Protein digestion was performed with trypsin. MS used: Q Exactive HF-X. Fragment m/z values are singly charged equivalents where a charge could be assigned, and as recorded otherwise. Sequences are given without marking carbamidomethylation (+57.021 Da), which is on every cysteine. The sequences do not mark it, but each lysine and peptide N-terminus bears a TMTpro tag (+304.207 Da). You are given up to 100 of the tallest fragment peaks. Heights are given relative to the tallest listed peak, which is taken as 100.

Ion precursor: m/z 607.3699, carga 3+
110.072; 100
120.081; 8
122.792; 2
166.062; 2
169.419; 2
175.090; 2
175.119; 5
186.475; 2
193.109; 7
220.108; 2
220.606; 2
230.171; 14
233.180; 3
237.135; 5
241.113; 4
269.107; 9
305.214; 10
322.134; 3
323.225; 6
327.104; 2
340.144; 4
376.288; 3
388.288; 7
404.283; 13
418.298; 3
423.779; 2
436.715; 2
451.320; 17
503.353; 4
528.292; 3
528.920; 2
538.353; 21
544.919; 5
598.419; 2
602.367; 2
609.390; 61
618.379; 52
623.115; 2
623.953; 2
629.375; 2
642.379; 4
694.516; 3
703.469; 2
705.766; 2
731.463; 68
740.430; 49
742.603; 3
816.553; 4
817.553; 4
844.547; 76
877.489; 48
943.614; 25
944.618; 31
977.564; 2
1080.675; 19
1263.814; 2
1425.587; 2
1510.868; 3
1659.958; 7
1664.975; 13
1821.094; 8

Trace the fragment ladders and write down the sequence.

Precursor m/z 607.3699 at 3+ works out to 1819.088 Da neutral mass.

The y ladder begins at 19.018 (water plus a proton) and is read from the C-terminus:
y1 451.320: +432.302 = K(+304.21)
y2 538.353: +87.033 = S
y3 609.390: +71.037 = A
y4 740.430: +131.040 = M
y5 877.489: +137.059 = H
From the final y ion to the whole peptide (MH+): 942.61 = residues not identified by this step

Beginning at a proton (1.007), read the b ions from the N-terminus:
b1 404.283: +403.276 = V with the terminal +304.21
b2 503.353: +99.070 = V
b3 618.379: +115.026 = D
b4 731.463: +113.084 = L/I
b5 844.547: +113.084 = L/I
b6 943.614: +99.067 = V
b7 1080.675: +137.061 = H

Record: peptide VVDLLVHMASK, matched; mass 1819.089 Da, calculated. These steps cannot tell L from I.

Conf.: high, 99%
Peaks accounted for:
| m/z | ion |
|---|---|
| 110.072 | Imm-H |
| 237.135 | internal VH |
| 241.113 | internal HM-CO |
| 269.107 | internal HM |
| 305.214 | whole tag |
| 340.144 | internal HMA |
| 376.288 | a1 |
| 404.283 | b1 |
| 451.320 | y1 |
| 503.353 | b2 |
| 538.353 | y2 |
| 609.390 | y3 |
| 618.379 | b3 |
| 703.469 | a4 |
| 731.463 | b4 |
| 740.430 | y4 |
| 816.553 | a5 |
| 844.547 | b5 |
| 877.489 | y5 |
| 943.614 | b6 |
| 1080.675 | b7 |